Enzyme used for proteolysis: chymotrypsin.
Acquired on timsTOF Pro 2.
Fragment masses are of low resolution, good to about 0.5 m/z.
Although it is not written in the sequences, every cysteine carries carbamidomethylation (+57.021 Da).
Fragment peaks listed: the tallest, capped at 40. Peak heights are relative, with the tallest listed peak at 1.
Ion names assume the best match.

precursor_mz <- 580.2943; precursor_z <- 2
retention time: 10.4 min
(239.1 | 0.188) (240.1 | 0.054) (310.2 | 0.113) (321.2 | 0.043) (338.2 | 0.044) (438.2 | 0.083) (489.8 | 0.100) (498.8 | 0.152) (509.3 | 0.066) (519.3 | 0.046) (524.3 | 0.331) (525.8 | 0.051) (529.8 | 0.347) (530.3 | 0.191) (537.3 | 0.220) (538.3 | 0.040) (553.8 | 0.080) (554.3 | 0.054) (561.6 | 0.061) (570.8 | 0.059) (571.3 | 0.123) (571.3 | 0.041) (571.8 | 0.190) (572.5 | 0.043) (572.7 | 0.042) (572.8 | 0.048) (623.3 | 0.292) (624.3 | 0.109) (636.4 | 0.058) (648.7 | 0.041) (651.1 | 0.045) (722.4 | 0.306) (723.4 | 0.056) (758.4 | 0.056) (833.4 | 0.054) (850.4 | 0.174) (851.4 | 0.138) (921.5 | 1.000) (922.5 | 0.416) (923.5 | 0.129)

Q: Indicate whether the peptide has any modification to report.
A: No, there is none to report.

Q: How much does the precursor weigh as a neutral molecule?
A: Subtract 1.00728 from the m/z and multiply the result by 2: 1158.574 Da.

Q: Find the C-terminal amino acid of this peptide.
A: It is tyrosine (Y).

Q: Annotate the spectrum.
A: {"y2": 338.2, "y4": 524.3, "y5": 623.3, "y6": 722.4, "y7": 850.4, "y8": 921.5, "y9 2+": 529.8, "b2": 239.1, "b3": 310.2, "b4": 438.2, "b5": 537.3, "b6": 636.4, "b9 2+": 489.8, "y2-NH3": 321.2, "y7-NH3": 833.4, "b5-H2O": 519.3, "a5": 509.3, "precursor-H2O 2+": 571.3, "b5 isotope": 538.3, "y5 isotope": 624.3, "y6 isotope": 723.4, "y8 isotope": 922.5}

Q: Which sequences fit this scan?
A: THAQVVGERY
ID confidence: high

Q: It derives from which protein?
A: Retinol-binding protein 3 (RBP3, P10745), residues 1124 to 1133.

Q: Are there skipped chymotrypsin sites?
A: No site was missed.

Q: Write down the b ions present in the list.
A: b2, b3, b4, b5, b6 and b9.

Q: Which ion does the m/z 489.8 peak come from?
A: The ion observed at m/z 489.8 is b9 2+. It represents the first 9 residues (THAQVVGER), charge 2+.